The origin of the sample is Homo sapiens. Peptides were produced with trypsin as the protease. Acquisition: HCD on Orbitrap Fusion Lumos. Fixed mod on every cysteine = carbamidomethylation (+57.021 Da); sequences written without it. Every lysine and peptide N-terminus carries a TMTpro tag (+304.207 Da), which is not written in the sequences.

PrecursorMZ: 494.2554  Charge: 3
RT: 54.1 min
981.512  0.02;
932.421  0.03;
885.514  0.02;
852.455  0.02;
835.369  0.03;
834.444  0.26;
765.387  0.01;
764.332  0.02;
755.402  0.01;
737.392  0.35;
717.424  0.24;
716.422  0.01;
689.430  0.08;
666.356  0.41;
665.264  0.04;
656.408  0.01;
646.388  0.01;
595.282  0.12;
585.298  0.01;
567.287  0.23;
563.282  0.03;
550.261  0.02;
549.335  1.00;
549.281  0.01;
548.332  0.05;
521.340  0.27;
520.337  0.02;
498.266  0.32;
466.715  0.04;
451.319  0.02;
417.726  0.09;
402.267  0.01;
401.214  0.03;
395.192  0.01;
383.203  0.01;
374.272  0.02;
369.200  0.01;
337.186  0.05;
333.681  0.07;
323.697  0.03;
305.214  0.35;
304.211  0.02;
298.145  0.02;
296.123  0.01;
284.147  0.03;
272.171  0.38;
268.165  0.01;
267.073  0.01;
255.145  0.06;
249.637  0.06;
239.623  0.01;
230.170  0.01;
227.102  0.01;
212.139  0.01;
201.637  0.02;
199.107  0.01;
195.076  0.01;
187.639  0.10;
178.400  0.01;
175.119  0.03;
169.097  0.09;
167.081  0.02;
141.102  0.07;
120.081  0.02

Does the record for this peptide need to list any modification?
Yes, record phosphorylation on S6.

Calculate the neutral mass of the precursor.
1479.744 Da, calculated as (m/z − 1.00728) × 3.

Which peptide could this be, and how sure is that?
PFPAVS[Phospho]PEPR
Chance of being right: 0.99

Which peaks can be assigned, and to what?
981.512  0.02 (y9-H3PO4);
932.421  0.03 (y8);
885.514  0.02 (b6-H3PO4);
852.455  0.02 (?);
835.369  0.03 (y7);
834.444  0.26 (y8-H3PO4);
765.387  0.01 (?);
764.332  0.02 (y6);
755.402  0.01 (?);
737.392  0.35 (y7-H3PO4);
717.424  0.24 (b4);
716.422  0.01 (?);
689.430  0.08 (a4);
666.356  0.41 (y6-H3PO4);
665.264  0.04 (y5);
656.408  0.01 (?);
646.388  0.01 (b3);
595.282  0.12 (?);
585.298  0.01 (?);
567.287  0.23 (y5-H3PO4);
563.282  0.03 (?);
550.261  0.02 (?);
549.335  1.00 (b2);
549.281  0.01 (?);
548.332  0.05 (?);
521.340  0.27 (a2);
520.337  0.02 (?);
498.266  0.32 (y4);
466.715  0.04 (y8²⁺);
451.319  0.02 (?);
417.726  0.09 (y8-H3PO4²⁺);
402.267  0.01 (b1);
401.214  0.03 (y3);
395.192  0.01 (?);
383.203  0.01 (y3-H2O);
374.272  0.02 (a1);
369.200  0.01 (y7-H3PO4²⁺);
337.186  0.05 (?);
333.681  0.07 (y6-H3PO4²⁺);
323.697  0.03 (?);
305.214  0.35 (tag ion);
304.211  0.02 (?);
298.145  0.02 (?);
296.123  0.01 (?);
284.147  0.03 (y5-H3PO4²⁺);
272.171  0.38 (y2);
268.165  0.01 (internal-PAV);
267.073  0.01 (internal-VS[Phospho]);
255.145  0.06 (y2-NH3);
249.637  0.06 (y4²⁺);
239.623  0.01 (?);
230.170  0.01 (?);
227.102  0.01 (internal-PE);
212.139  0.01 (?);
201.637  0.02 (?);
199.107  0.01 (internal-PE-CO);
195.076  0.01 (?);
187.639  0.10 (?);
178.400  0.01 (?);
175.119  0.03 (y1);
169.097  0.09 (internal-PA);
167.081  0.02 (?);
141.102  0.07 (internal-PA-CO);
120.081  0.02 (imm(F))

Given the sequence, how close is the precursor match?
Calc. m/z 494.2555, error -0.3 ppm.

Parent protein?
Chromosome alignment-maintaining phosphoprotein 1 (CHAMP1, Q96JM3), residues 292 to 301.